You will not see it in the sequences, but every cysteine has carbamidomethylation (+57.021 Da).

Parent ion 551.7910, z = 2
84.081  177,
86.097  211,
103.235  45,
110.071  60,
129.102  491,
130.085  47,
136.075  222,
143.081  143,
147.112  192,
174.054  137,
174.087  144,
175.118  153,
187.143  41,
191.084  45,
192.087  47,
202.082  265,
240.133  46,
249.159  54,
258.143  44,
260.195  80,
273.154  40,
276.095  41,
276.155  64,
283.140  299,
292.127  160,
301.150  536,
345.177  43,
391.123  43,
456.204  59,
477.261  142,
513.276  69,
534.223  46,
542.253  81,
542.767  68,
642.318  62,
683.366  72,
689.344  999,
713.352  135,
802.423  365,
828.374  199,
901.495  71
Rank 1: NSVIPDDKSK
Est. probability: 99%
Other contenders: nothing close
Mods: none
Chemical formula: C46H79N13O18
Precursor error: +0.8 ppm
Intensity explained: 65%
Peak identities:
84.081  177 [immonium K-NH3],
86.097  211 [immonium L/I],
103.235  45 [?],
110.071  60 [?],
129.102  491 [y1-H2O],
130.085  47 [y1-NH3],
136.075  222 [?],
143.081  143 [?],
147.112  192 [y1],
174.054  137 [?],
174.087  144 [a2],
175.118  153 [?],
187.143  41 [?],
191.084  45 [?],
192.087  47 [?],
202.082  265 [b2],
240.133  46 [?],
249.159  54 [?],
258.143  44 [?],
260.195  80 [?],
273.154  40 [a3],
276.095  41 [?],
276.155  64 [?],
283.140  299 [b3-H2O],
292.127  160 [?],
301.150  536 [b3],
345.177  43 [y6 2+],
391.123  43 [?],
456.204  59 [PDDK internal],
477.261  142 [y4],
513.276  69 [?],
534.223  46 [?],
542.253  81 [?],
542.767  68 [?],
642.318  62 [?],
683.366  72 [?],
689.344  999 [y6],
713.352  135 [?],
802.423  365 [y7],
828.374  199 [?],
901.495  71 [y8]

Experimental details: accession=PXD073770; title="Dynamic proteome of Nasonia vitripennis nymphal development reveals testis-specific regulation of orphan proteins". The sample was prepared from Nasonia vitripennis. Proteins were cut into peptides with trypsin. Recorded on Q Exactive HF.